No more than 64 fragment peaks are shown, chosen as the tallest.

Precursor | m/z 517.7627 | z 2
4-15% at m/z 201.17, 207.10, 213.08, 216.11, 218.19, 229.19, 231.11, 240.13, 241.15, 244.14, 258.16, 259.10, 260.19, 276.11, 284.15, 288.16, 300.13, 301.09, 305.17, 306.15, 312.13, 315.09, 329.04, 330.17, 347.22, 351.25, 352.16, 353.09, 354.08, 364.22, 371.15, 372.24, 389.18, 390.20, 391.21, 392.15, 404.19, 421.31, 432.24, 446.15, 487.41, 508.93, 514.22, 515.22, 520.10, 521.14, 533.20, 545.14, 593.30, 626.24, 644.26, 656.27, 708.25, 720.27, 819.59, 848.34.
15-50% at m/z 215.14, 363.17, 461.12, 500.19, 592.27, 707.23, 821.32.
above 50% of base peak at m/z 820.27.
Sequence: TILDMGGAEK - firm
Modifications: none | Elemental formula: C43H75N11O16S | Calculated monoisotopic mass: 1033.5114 Da | Explained intensity: 46% | Bonds covered: 7 of 9 | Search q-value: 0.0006 | Source protein: DNA translocase SpoIIIE (spoIIIE, P21458) | Residues: 647-656
Matched peaks: 215.14 (b2), 258.16 (y2-H2O), 276.11 (y2), 300.13 (a3), 330.17 (y3-NH3), 347.22 (y3), 404.19 (y4), 461.12 (y5), 508.93 (prec-H2O++), 592.27 (y6), 593.30 (y6 iso1), 707.23 (y7), 708.25 (y7 iso1), 820.27 (y8), 821.32 (y8 iso1)

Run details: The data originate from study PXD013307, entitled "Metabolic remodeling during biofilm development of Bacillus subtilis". Sample source (organism): Bacillus subtilis subsp. subtilis NCIB 3610 = ATCC 6051 = DSM 10. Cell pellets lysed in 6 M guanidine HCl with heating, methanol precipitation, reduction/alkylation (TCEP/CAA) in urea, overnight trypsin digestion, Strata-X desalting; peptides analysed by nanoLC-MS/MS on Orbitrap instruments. Enzyme used for proteolysis: trypsin. MS/MS fragmentation: HCD. Low-resolution MS/MS; allow 0.5 m/z on fragment masses.